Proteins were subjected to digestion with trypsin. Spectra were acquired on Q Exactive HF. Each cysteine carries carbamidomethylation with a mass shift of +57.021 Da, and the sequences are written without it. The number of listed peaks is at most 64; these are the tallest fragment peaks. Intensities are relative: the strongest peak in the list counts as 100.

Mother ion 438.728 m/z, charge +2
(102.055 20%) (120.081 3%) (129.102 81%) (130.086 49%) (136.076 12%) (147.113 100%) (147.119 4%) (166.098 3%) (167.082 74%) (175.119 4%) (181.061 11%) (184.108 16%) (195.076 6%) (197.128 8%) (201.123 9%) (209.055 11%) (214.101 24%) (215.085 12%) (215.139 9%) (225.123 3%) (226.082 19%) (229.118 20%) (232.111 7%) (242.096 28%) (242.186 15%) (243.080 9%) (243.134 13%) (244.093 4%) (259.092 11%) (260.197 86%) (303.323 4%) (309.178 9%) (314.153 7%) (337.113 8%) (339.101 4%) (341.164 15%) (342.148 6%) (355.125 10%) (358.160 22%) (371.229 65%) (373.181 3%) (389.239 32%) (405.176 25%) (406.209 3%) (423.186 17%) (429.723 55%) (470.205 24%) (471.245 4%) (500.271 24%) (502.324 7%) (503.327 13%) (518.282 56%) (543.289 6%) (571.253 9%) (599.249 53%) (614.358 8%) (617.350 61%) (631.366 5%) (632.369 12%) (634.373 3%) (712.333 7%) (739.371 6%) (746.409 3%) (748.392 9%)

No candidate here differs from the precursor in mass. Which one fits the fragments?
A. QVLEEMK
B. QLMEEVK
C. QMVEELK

The answer is QMVEELK, option C.

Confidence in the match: firm
Peak assignments:
102.055  immonium E
129.102  y1-H2O
130.086  y1-NH3
147.113  y1
201.123  internal VE-CO
215.139  internal EL-CO
225.123  internal EL-H2O
229.118  internal VE
232.111  a2
242.096  b2-H2O
242.186  y2-H2O
243.080  b2-NH3
243.134  internal EL
259.092  internal EE
260.197  y2
309.178  y5^2+
341.164  b3-H2O
342.148  b3-NH3
358.160  internal VEE
371.229  y3-H2O
389.239  y3
429.723  parent-H2O^2+
470.205  b4-H2O
471.245  internal VEEL
500.271  y4-H2O
518.282  y4
599.249  b5-H2O
617.350  y5
712.333  b6-H2O
748.392  y6